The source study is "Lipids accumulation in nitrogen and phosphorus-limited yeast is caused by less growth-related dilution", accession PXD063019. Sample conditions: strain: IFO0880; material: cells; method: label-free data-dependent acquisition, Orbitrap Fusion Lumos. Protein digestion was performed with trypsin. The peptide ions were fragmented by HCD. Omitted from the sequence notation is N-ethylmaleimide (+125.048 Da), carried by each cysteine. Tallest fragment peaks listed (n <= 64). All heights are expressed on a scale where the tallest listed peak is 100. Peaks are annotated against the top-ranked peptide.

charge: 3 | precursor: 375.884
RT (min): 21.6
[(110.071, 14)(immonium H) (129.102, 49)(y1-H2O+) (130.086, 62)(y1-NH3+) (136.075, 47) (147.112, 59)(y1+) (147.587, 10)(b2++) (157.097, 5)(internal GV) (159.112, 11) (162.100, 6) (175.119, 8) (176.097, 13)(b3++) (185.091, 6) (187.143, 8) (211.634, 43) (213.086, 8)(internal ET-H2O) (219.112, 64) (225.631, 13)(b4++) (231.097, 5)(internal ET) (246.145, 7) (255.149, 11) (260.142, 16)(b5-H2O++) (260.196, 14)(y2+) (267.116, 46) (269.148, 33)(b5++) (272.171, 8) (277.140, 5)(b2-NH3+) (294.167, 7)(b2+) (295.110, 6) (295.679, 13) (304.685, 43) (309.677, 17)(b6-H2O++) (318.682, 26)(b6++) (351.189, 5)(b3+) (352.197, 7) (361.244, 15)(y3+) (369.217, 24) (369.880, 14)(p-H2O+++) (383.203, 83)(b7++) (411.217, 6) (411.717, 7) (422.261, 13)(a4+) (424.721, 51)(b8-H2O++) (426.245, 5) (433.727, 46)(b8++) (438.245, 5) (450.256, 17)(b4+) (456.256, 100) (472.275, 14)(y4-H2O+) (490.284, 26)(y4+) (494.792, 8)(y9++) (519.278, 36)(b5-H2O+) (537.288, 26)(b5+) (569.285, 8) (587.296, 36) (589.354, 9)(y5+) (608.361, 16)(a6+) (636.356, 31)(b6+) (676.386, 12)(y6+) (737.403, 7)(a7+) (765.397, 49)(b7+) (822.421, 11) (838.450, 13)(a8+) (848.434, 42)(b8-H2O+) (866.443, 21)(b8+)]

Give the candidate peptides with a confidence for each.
{"HRGVSVETLK": "99%"}

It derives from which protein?
RHTO0S08e07074g1_1 (RHTO0S_08e07074g, A0A061B1P7, Rhodotorula toruloides), residues 786 to 795; it is shared, with other genes numbering 2.

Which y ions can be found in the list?
y1, y2, y3, y4, y5, y6 and y9.

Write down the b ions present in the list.
b2, b3, b4, b5, b6, b7 and b8.